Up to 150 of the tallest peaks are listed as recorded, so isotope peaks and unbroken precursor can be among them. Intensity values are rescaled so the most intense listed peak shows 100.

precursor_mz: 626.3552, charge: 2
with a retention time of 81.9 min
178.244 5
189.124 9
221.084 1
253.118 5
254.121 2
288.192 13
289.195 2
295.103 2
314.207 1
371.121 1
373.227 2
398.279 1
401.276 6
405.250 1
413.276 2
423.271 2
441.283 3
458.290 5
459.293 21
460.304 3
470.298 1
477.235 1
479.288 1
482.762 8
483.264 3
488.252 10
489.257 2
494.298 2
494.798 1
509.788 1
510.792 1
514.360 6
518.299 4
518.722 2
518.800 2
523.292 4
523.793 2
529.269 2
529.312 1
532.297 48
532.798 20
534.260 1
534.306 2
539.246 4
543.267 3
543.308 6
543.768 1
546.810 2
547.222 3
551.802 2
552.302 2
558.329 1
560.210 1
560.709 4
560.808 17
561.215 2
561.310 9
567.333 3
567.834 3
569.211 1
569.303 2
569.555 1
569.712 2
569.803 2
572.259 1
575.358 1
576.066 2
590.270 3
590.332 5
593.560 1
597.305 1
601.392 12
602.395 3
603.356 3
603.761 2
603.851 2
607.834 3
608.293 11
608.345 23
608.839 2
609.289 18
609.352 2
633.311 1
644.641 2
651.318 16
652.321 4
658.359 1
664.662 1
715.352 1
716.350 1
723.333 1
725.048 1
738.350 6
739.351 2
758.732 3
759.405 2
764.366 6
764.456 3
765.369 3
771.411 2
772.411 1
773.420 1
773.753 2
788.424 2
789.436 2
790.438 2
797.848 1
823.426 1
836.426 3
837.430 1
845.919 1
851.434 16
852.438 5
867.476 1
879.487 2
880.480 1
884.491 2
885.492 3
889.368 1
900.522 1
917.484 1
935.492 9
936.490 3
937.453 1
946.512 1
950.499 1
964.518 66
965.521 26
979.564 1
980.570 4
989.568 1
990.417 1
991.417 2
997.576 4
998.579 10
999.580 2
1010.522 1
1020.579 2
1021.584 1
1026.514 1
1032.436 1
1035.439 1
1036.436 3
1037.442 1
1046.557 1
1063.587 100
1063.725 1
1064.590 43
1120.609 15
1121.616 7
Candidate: KLMDYSLLVGI
Assignment confidence: possible, 50%
Alternatives: KIMDYSLLVGI, possible, 50%
Mass alone cannot separate the I and L versions.
Peak identities under the best match: 189.124 y2, 288.192 y3, 289.195 y3 13C, 314.207 internal-SLL, 373.227 b3, 401.276 y4, 413.276 internal-SLLV, 482.762 b8++, 483.264 b8++ 13C, 488.252 b4, 489.257 b4 13C, 514.360 y5, 523.292 b9-H2O++, 523.793 b9-H2O++ 13C, 532.297 b9++, 532.798 b9++ 13C, 551.802 b10-H2O++, 552.302 b10-H2O++ 13C, 560.808 b10++, 561.310 b10++ 13C, 601.392 y6, 602.395 y6 13C, 633.311 b5-H2O, 651.318 b5, 652.321 b5 13C, 738.350 b6, 739.351 b6 13C, 764.456 y7, 851.434 b7, 852.438 b7 13C, 879.487 y8, 946.512 b8-H2O, 964.518 b8, 965.521 b8 13C, 1010.522 y9, 1046.557 b9-NH3, 1063.587 b9, 1064.590 b9 13C, 1120.609 b10, 1121.616 b10 13C

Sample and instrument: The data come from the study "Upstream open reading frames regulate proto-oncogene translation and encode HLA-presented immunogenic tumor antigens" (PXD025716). Sampled organism(s): Homo sapiens. Proteolytic digestion was not part of the sample preparation. The spectra were recorded with CID fragmentation.